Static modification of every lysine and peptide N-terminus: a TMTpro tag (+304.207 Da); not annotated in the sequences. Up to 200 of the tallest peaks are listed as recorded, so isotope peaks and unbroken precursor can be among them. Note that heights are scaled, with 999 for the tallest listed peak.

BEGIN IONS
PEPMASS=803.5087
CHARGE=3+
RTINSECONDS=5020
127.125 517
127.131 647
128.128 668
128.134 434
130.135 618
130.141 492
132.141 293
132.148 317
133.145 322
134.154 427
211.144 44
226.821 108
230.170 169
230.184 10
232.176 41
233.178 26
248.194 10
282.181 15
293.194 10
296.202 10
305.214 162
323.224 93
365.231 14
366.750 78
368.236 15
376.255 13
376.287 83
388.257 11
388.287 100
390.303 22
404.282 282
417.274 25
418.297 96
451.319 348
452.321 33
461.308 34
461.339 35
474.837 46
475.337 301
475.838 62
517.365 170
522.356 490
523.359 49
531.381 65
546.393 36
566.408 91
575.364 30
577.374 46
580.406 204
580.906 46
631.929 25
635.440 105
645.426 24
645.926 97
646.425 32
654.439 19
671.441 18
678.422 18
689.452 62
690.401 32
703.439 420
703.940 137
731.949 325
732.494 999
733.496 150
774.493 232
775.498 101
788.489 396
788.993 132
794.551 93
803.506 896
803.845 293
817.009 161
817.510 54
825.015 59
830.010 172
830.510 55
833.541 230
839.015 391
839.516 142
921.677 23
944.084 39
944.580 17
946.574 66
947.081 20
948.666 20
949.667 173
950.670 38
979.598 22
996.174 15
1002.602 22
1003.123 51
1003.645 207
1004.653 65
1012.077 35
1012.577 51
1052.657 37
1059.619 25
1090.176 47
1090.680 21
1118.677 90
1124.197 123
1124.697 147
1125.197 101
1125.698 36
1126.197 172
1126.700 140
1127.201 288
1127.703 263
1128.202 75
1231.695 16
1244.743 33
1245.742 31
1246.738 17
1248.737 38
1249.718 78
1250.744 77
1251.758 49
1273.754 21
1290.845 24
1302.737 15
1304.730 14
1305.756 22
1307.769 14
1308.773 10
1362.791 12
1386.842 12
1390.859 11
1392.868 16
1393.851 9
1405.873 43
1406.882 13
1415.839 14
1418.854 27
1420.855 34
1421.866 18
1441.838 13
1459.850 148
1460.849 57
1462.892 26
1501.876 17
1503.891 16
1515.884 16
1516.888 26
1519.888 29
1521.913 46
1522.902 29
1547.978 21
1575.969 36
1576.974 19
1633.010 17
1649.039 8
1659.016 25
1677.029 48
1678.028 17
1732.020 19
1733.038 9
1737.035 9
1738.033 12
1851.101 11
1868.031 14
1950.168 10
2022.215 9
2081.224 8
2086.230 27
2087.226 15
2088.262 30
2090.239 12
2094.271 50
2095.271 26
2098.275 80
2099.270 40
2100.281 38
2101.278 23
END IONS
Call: VIKPIMDGLTPIAK (99%)
Mods: only the fixed ones
Formula: C93[13C]21H197N19[15N]6O27S
Theoretical neutral mass: 2407.5058 Da
Precursor error: -0.6 ppm
Explained intensity: 74%
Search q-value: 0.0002
Stretches of unproven order: none
Marked peaks: 127.125 reporter ion; 127.131 reporter ion; 128.128 reporter ion; 128.134 reporter ion; 130.135 reporter ion; 130.141 reporter ion; 132.141 reporter ion; 132.148 reporter ion; 133.145 reporter ion; 134.154 reporter ion; 211.144 int. PI; 282.181 int. PIA; 305.214 tag ion; 366.750 y4^2; 376.287 a1; 404.282 b1; 417.274 y5^2; 451.319 y1; 452.321 y1 13C; 475.337 b3^2; 475.838 b3^2 13C; 517.365 b2; 522.356 y2; 523.359 y2 13C; 546.393 int. IK; 580.406 b5^2; 580.906 b5^2 13C; 635.440 y3; 645.926 b6^2; 646.425 b6^2 13C; 703.439 b7^2; 703.940 b7^2 13C; 731.949 b8^2; 732.494 y4; 733.496 y4 13C; 788.489 b9^2; 788.993 b9^2 13C; 803.506 prec^3; 803.845 prec^3 13C; 830.010 b10-H2O^2; 830.510 b10-H2O^2 13C; 833.541 y5; 839.015 b10^2; 839.516 b10^2 13C; 921.677 a3; 944.084 b12^2; 944.580 b12^2 13C; 946.574 y12^2; 947.081 y12^2 13C; 949.667 b3; 950.670 b3 13C; 979.598 b13^2; 1003.123 y13^2; 1003.645 y7; 1004.653 y7 13C; 1118.677 y8; 1231.695 y9-H2O; 1249.718 y9; 1290.845 b6; 1362.791 y10; 1405.873 b7; 1406.882 b7 13C; 1441.838 y11-H2O; 1459.850 y11; 1460.849 y11 13C; 1462.892 b8; 1547.978 a9; 1575.969 b9; 1576.974 b9 13C; 1649.039 a10; 1659.016 b10-H2O; 1677.029 b10; 1678.028 b10 13C

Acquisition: enzyme=trypsin. The instrument was Orbitrap Fusion Lumos.